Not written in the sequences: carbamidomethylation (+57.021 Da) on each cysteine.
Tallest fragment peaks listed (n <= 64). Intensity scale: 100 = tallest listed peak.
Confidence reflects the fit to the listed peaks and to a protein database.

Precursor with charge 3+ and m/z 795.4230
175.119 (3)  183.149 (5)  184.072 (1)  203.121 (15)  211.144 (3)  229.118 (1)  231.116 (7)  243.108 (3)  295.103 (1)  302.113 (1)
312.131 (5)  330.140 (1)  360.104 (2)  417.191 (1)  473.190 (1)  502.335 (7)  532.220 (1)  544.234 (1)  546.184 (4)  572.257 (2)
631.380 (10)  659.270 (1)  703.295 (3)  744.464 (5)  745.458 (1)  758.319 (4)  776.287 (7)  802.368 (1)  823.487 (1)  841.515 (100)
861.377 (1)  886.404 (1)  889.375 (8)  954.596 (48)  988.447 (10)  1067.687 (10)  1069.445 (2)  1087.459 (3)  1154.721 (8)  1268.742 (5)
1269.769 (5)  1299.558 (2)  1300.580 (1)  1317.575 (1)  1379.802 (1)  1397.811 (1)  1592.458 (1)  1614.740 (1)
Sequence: MVWDEDLVQNSILPLETLIR
Posterior probability: 99%
Alternatives: -
Modified residues: none
Elemental formula: C107H174N26O33S
Error: +0.6 ppm
Explained intensity: 90%
Cleavages seen: 15 of 19
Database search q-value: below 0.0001
Source protein: Phosphatidylserine decarboxylase proenzyme 2 (PSD2, A0A8S9A5E1)
Stretches of unproven order: M1-V2, E5-D6, T17-I19
Assigned peaks: y1 = 175.12, y4 = 502.34, y5 = 631.38, y6 = 744.46, y7 = 841.52, y8 = 954.60, y9 = 1067.69, y10 = 1154.72, y11 = 1268.74, b2 = 231.12, b3 = 417.19, b4 = 532.22, b6 = 776.29, b7 = 889.38, b8 = 988.45, b11 = 1317.58, y7-H2O = 823.49, y12-NH3 = 1379.80, b11-H2O = 1299.56, a2 = 203.12, a7 = 861.38, internal LP-CO = 183.15, internal LP = 211.14, internal DL = 229.12, internal QN = 243.11, internal WD = 302.11, internal QNS-H2O = 312.13, internal QNS = 330.14, internal DED = 360.10, internal DEDL = 473.19, internal WDED = 546.18

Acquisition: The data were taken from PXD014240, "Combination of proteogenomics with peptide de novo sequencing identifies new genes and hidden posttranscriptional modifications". The sample under study is from Sordaria macrospora. Sample conditions: strain: R19027 (wild type); genotype: wild type; genome: PRJNA391581; material: mycelium; time: 7 days; medium: BMM liquid medium; method: trypsin digestion, pH 8. Digest: trypsin.